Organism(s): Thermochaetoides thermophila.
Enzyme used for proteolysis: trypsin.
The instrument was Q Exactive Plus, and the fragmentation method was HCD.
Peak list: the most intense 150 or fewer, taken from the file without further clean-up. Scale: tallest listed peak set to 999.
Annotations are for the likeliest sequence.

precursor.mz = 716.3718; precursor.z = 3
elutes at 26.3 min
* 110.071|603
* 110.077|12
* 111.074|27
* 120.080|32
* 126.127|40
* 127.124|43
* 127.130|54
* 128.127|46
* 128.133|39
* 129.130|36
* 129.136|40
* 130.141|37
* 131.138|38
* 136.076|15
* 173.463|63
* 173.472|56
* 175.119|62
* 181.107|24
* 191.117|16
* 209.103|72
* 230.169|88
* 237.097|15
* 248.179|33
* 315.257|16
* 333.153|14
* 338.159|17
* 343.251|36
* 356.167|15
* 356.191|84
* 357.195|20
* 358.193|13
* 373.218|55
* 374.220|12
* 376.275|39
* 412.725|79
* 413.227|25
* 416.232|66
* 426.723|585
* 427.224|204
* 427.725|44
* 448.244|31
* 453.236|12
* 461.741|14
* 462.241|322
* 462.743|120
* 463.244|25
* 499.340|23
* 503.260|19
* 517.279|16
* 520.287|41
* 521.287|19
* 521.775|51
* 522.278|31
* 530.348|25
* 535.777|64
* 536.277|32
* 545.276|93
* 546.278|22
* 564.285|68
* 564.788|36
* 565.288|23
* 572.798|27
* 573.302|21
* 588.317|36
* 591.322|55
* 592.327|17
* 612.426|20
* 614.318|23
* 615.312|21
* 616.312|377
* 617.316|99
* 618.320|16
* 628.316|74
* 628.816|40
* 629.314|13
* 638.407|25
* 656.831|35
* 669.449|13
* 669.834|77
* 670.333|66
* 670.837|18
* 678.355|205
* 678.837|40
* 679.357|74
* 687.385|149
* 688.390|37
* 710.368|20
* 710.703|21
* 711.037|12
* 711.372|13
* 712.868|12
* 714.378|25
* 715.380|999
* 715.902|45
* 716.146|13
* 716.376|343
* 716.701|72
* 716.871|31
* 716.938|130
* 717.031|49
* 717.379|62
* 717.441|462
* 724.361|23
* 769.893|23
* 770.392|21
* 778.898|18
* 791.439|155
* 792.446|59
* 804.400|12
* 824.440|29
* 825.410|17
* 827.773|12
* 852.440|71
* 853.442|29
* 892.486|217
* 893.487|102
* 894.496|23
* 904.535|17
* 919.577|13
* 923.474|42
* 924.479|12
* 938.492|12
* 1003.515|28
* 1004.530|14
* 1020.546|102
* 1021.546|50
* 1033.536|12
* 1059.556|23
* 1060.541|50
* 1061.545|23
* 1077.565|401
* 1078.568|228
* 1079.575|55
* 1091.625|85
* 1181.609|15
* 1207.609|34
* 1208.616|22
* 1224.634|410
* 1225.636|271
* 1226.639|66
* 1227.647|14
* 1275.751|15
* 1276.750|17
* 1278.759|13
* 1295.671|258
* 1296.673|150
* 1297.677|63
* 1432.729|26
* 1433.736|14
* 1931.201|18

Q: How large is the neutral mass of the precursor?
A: The calculation (m/z − 1.00728) × 3 returns 2146.094 Da.

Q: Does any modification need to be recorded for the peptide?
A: Yes, a TMT 6/10/11-plex tag on the N-terminus.

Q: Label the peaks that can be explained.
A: 175.119 y1 +R; 373.218 y3 +PT; 520.287 y4 +F; 591.322 y5 +A; 678.355 y6 +S; 791.439 y7 +I; 892.486 y8 +T; 1020.546 y9 +Q; 1077.565 y10 +G; 1224.634 y11 +F; 1295.671 y12 +A; 1432.729 y13 +H; 416.232 b2 +(+229.16)-AD; 545.276 b3 +E; 616.312 b4 +A; 852.440 b6 +VH; 426.723 b6++; 923.474 b7 +A; 462.241 b7++; 535.777 b8++ +F; 564.285 b9++ +G; 628.316 b10++ +Q; 678.837 b11++ +T; 778.898 b13++ +IS; 356.191 y3-NH3; 503.260 y4-NH3; 1003.515 y9-NH3; 1059.556 y10-H2O; 1060.541 y10-NH3; 1207.609 y11-NH3; 453.236 b7-H2O++; 669.834 b11-H2O++; 769.893 b13-H2O++; 517.279 a3; 588.317 a4; 824.440 a6; 710.368 precursor-H2O+++; 716.376 precursor+++; 181.107 HA-CO internal; 209.103 HA internal; 333.153 FGQ internal; 110.071 imm. H; 120.080 imm. F; 230.169 tag ion; 126.127 reporter ion; 127.124 reporter ion; 127.130 reporter ion; 128.127 reporter ion; 128.133 reporter ion; 129.130 reporter ion; 129.136 reporter ion; 130.141 reporter ion; 131.138 reporter ion; 111.074 imm. H isotope; 357.195 y3-NH3 isotope; 374.220 y3 isotope; 427.224 b6++ isotope; 427.725 b6++ 2nd isotope; 462.743 b7++ isotope; 463.244 b7++ 2nd isotope; 521.287 y4 isotope; 536.277 b8++ isotope; 546.278 b3 isotope; 564.788 b9++ isotope; 565.288 b9++ 2nd isotope; 592.327 y5 isotope; 617.316 b4 isotope; 618.320 b4 2nd isotope; 628.816 b10++ isotope; 629.314 b10++ 2nd isotope; 670.333 b11-H2O++ isotope; 670.837 b11-H2O++ 2nd isotope; 679.357 y6 isotope; 710.703 precursor-H2O+++ isotope; 711.037 precursor-H2O+++ 2nd isotope; 711.372 precursor-H2O+++ 3rd isotope; 770.392 b13-H2O++ isotope; 792.446 y7 isotope; 853.442 b6 isotope; 893.487 y8 isotope; 894.496 y8 2nd isotope; 924.479 b7 isotope; 1021.546 y9 isotope; 1061.545 y10-NH3 isotope; 1078.568 y10 isotope; 1079.575 y10 2nd isotope; 1208.616 y11-NH3 isotope; 1225.636 y11 isotope; 1226.639 y11 2nd isotope; 1227.647 y11 3rd isotope; 1296.673 y12 isotope; 1297.677 y12 2nd isotope; 1433.736 y13 isotope

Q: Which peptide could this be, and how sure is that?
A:
  (+229.16)-ADEAVHAFGQTISAFPTR: 99%

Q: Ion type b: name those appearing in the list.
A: b2, b3, b4, b6, b7, b8, b9, b10, b11 and b13.